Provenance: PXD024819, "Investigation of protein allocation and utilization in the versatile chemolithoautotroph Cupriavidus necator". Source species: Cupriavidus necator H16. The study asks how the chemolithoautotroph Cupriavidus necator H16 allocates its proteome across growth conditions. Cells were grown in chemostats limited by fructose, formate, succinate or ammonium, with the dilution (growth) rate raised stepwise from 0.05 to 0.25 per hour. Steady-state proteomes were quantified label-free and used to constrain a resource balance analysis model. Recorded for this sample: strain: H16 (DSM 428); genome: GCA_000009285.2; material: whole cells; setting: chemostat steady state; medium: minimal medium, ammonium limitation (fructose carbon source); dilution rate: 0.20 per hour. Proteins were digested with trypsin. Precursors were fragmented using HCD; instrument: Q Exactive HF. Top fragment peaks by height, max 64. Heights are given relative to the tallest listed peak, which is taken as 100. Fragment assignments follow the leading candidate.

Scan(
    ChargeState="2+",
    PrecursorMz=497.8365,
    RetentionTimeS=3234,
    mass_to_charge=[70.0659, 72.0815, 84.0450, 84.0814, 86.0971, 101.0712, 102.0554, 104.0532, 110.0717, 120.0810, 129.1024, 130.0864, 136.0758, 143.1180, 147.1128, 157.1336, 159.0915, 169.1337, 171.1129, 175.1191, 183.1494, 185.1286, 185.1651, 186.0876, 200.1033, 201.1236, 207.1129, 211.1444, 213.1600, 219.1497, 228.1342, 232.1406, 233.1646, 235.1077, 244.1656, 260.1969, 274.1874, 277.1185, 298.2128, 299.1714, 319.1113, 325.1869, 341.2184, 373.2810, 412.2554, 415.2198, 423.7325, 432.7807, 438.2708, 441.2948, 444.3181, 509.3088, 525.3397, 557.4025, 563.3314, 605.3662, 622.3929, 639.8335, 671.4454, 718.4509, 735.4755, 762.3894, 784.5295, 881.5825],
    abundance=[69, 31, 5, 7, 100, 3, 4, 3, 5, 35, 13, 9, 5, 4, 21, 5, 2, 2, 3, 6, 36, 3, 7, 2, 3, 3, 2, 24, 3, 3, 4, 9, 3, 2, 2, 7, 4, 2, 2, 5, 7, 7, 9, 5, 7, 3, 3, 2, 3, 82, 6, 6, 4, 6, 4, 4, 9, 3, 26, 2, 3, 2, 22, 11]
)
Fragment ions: 70.0659 is Imm-P | 84.0814 is Imm-K-NH3 | 86.0971 is Imm-L/I | 129.1024 is y1-H2O+ | 130.0864 is y1-NH3+ | 147.1128 is y1+ | 157.1336 is internal LA-CO | 183.1494 is a2+ | 185.1286 is internal LA | 211.1444 is b2+ | 228.1342 is internal LN | 260.1969 is y2+ | 298.2128 is internal LAL | 299.1714 is internal NLA | 325.1869 is internal PLN | 341.2184 is internal LNL | 373.2810 is y3+ | 412.2554 is internal LNLA | 432.7807 is y8-NH3++ | 438.2708 is b4+ | 441.2948 is y8++ | 444.3181 is y4+ | 509.3088 is internal PLNLA | 557.4025 is y5+ | 605.3662 is b6-NH3+ | 622.3929 is b6+ | 671.4454 is y6+ | 718.4509 is b7-NH3+ | 735.4755 is b7+ | 784.5295 is y7+ | 881.5825 is y8+
Match: LPLNLALLK 99%
Chemical formula: C48H87N11O11; Precursor error: -0.2 ppm; Explained intensity: 74%; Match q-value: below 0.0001; Source protein: NADPH:quinone oxidoreductase (H16_A2377, Q0K949); Position in protein: 247-255; Species: Cupriavidus necator; Precursor neutral mass: 993.658 Da; Residues the ladder does not order: none